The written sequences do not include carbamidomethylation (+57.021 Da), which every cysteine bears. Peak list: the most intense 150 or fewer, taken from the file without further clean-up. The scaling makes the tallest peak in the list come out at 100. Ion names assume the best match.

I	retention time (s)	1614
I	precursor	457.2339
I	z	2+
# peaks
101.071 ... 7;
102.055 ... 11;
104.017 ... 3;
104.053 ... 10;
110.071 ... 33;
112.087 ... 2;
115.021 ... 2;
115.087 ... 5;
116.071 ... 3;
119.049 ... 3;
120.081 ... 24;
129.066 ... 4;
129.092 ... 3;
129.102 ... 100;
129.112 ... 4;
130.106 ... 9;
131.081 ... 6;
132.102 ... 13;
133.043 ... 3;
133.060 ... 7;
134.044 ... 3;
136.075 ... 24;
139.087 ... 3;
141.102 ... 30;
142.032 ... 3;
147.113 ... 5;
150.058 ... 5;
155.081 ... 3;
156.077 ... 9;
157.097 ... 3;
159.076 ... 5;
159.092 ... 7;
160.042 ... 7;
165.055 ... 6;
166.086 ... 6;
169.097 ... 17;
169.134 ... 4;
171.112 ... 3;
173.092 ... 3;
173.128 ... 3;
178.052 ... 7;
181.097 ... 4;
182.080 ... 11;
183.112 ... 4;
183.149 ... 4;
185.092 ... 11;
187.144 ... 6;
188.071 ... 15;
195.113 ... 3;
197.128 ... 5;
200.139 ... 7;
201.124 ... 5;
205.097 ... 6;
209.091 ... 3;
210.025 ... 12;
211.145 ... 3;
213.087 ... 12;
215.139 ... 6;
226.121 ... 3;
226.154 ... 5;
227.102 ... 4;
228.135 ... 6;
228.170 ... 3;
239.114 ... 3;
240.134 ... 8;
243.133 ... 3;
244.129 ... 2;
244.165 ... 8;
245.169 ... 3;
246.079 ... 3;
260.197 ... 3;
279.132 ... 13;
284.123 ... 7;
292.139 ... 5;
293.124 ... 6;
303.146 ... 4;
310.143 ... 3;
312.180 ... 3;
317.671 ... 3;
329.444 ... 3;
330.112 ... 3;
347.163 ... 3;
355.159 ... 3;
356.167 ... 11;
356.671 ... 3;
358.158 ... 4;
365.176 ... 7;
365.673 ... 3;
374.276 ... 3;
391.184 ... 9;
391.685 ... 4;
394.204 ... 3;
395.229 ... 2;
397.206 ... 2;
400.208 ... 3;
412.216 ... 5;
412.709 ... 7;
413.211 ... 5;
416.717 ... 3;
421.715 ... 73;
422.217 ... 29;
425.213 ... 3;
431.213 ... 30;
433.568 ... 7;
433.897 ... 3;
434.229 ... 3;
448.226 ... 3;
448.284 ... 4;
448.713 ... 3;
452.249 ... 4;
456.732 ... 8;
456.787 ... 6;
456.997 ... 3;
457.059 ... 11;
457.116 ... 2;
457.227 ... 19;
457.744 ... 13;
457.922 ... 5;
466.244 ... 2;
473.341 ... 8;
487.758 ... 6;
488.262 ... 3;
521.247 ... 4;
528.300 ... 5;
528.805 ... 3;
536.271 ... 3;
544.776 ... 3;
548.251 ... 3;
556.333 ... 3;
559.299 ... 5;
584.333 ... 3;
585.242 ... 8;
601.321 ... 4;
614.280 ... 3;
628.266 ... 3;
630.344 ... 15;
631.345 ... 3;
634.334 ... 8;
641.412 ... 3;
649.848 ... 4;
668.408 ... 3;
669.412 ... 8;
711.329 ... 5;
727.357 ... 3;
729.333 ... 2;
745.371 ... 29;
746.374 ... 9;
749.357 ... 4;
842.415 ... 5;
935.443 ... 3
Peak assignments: 132.10 is y1, 431.21 is y4, 630.34 is y6, 745.37 is y7, 842.42 is y8, 421.72 is y8++, 169.10 is b2, 284.12 is b3, 355.16 is b4, 727.36 is y7-H2O, 412.71 is y8-H2O++, 141.10 is a2, 448.23 is parent-H2O++, 412.22 is int PDAK, 413.21 is y8-H2O++ isotope, 422.22 is y8++ isotope, 631.35 is y6 isotope, 746.37 is y7 isotope
Proposed peptide: APDAKPSDL
Assignment confidence: near certain, 99%
Runners-up: none in contention
Chemical formula: C39H64N10O15 | Mass error: -2.2 ppm | Bonds covered: 6 of 8 | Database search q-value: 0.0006 | Protein: Membrane protein MLC1 (MLC1, Q15049) | Location: 29-37 | Protein's organism: Homo sapiens | Precursor neutral mass: 912.453 Da

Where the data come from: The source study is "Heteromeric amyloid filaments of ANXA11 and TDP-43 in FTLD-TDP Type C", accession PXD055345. The sample analysed here came from Homo sapiens. Sample details: material: prefrontal cortex, sarkosyl-insoluble filament extract; clinical group: FTLD-TDP type C; extract: sarkosyl-insoluble, chymotrypsin digest; fraction: 1. Proteins were cut into peptides with chymotrypsin. Setup: Q Exactive Plus, HCD.